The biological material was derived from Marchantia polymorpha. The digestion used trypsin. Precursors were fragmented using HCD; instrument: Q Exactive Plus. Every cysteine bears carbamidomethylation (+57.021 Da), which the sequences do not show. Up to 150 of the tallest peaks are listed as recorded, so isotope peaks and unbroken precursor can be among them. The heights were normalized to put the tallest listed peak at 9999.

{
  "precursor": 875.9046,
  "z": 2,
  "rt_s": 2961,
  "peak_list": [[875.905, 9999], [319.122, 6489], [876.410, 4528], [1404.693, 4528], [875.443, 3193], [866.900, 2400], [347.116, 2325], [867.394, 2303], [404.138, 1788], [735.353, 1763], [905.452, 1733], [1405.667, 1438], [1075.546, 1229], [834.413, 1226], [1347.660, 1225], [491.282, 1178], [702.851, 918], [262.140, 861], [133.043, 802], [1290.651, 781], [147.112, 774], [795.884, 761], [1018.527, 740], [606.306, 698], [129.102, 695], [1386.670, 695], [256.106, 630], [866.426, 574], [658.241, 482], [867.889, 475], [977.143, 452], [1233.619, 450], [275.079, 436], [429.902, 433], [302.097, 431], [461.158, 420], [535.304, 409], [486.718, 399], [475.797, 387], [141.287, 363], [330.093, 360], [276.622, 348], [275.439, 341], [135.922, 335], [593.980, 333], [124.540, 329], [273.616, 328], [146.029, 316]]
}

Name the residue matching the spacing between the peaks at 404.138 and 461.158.
The spacing comes out at 57.020. That corresponds to glycine (G), residue mass 57.021.

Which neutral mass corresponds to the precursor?
Subtract 1.00728 from the m/z and multiply the result by 2: 1749.795 Da.

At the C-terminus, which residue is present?
Lysine (K).

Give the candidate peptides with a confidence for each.
CWGGGGTGLAVEDTKDK, probability 99%

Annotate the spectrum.
129.102 y1-H2O, 133.043 a1, 147.112 y1, 262.140 y2, 319.122 a2, 347.116 b2, 404.138 b3, 461.158 b4, 491.282 y4, 606.306 y5, 658.241 b7-H2O, 702.851 y15²⁺, 735.353 y6, 795.884 y16²⁺, 834.413 y7, 866.900 p-H2O²⁺, 867.394 p-H2O²⁺ 13C, 867.889 p-H2O²⁺ 13C2, 875.905 p²⁺, 876.410 p²⁺ 13C, 905.452 y8, 1018.527 y9, 1075.546 y10, 1233.619 y12, 1290.651 y13, 1347.660 y14, 1386.670 y15-H2O, 1404.693 y15

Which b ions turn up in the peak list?
b2, b3 and b4.